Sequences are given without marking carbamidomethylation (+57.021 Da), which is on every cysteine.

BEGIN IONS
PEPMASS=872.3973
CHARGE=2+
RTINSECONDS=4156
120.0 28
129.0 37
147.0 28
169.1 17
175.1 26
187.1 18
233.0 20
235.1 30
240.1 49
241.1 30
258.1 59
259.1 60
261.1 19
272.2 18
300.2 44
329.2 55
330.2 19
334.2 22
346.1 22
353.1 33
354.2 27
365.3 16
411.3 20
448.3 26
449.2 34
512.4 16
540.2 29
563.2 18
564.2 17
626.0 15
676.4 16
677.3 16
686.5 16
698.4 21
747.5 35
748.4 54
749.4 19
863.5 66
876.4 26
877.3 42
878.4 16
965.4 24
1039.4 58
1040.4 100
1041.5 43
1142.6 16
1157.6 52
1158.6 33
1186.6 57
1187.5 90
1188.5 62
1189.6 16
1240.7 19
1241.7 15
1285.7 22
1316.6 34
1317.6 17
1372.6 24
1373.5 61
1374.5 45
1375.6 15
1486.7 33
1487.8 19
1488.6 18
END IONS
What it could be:
1. EQ(deam)LGEFYEALDCLR [low, 45%]
Fragment matches:
120.0 Imm-F
175.1 y1
259.1 b2
411.3 b4-H2O
448.3 y3
540.2 b5-H2O
563.2 y4
676.4 y5
677.3 a6
747.5 y6
863.5 precursor-H2O++
876.4 y7
1039.4 y8
1186.6 y9
1372.6 y11

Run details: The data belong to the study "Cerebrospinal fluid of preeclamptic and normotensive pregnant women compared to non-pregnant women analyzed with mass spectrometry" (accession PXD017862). organism=Homo sapiens. Sample details: material: cerebrospinal fluid; clinical group: non-pregnant. Digestion protease: trypsin. Acquired on Orbitrap Fusion Lumos with HCD. Fragment tolerance: 0.5 m/z.